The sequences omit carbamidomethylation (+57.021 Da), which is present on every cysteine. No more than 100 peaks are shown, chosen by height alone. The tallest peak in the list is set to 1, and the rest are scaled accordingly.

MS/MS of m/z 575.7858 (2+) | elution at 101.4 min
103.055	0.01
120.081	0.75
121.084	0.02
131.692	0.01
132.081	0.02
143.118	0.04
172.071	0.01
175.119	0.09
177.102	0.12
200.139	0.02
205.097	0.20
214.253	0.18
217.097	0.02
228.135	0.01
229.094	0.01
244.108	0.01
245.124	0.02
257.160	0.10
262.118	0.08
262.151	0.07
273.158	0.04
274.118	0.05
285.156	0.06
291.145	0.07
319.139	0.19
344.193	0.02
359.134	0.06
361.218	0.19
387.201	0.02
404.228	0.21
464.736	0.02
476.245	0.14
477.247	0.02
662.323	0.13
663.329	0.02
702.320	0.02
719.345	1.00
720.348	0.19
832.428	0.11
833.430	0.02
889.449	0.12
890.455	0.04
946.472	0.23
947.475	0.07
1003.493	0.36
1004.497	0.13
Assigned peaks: y1 +R 175.119; y2 +S 262.151; y3 +V 361.218; y4 +D 476.245; y5 +W 662.323; y6 +G 719.345; y7 +I 832.428; y8 +G 889.449; y9 +G 946.472; y10 +G 1003.493; b2 +FG 205.097; b3 +G 262.118; b4 +G 319.139; y2-NH3 245.124; y3-NH3 344.193; y6-NH3 702.320; y9-H2O^2 464.736; b3-H2O 244.108; a2 177.102; a4 291.145; internal GGG 172.071; internal GGI 228.135; internal GGGI 285.156; internal GWD 359.134; Imm-F 120.081; Imm-F M+1 121.084; y4 M+1 477.247; y5 M+1 663.329; y6 M+1 720.348; y7 M+1 833.430; y8 M+1 890.455; y9 M+1 947.475; y10 M+1 1004.497
Proposed peptide: FGGGIGWDVSR
How sure: 0.99
Formula: C52H75N15O15 | Calculated mass: 1149.5567 Da | Intensity explained: 86% | Bond coverage: 10 of 10 | From protein: Ribonucleoside-diphosphate reductase (NAMH_0403, B9L868)

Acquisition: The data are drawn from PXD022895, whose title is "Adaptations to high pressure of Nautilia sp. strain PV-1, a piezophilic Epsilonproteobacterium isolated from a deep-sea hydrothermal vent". The sample was taken from Nautilia sp. PV-1. Experimental condition: strain: PV-1; material: cells; genome: NZ_CP026530. Protein cleavage by trypsin. Analysis was carried out on Q Exactive HF.